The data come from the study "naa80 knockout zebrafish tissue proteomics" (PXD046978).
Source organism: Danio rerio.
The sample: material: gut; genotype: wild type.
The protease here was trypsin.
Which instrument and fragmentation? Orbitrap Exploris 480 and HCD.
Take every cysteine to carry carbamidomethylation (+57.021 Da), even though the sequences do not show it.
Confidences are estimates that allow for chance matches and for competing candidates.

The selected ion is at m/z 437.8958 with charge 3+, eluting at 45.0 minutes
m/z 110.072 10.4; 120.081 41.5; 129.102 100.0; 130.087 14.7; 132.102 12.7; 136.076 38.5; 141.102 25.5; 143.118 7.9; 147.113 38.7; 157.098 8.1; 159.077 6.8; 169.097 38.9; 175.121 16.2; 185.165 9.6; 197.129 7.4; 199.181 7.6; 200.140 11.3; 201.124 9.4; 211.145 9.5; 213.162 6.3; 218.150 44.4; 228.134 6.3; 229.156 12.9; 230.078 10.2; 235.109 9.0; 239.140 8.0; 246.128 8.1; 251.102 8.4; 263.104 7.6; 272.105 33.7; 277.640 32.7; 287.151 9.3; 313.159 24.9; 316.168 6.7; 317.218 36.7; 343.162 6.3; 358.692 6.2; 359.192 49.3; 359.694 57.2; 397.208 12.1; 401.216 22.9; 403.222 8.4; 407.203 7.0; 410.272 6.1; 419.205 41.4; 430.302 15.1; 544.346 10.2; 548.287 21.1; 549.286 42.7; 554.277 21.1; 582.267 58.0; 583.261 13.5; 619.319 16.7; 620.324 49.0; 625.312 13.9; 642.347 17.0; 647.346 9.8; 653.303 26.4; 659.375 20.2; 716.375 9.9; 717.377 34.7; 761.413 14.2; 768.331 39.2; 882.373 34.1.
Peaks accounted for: y1-H2O+ 129.102, b4+ 582.267, y2+ 218.150, immonium F 120.081, b3+ 419.205, b6+ 768.331, y1+ 147.113, immonium Y 136.076, y3+ 317.218, b7+ 882.373, b5+ 653.303, a4+ 554.277, y6+ 659.375, y6-NH3+ 642.347, y4+ 430.302, y1-NH3+ 130.087, a5+ 625.312, y2-H2O+ 200.140, y5+ 544.346, y2-NH3+ 201.124, b2-NH3+ 287.151, int DNL 343.162
Possible identities:
1) FRDYADNLVAK, firm
PTMs: none; Formula: C59H90N16O18; Calculated mass: 1310.6619 Da; Precursor error: +2.8 ppm; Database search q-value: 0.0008; Protein: Apolipoprotein Bb, tandem duplicate 1 isoform X1 (apobb.1, A0A8M2B7H0); Location: 2146-2156; Organism: Danio rerio; Observed mass: 1310.666 Da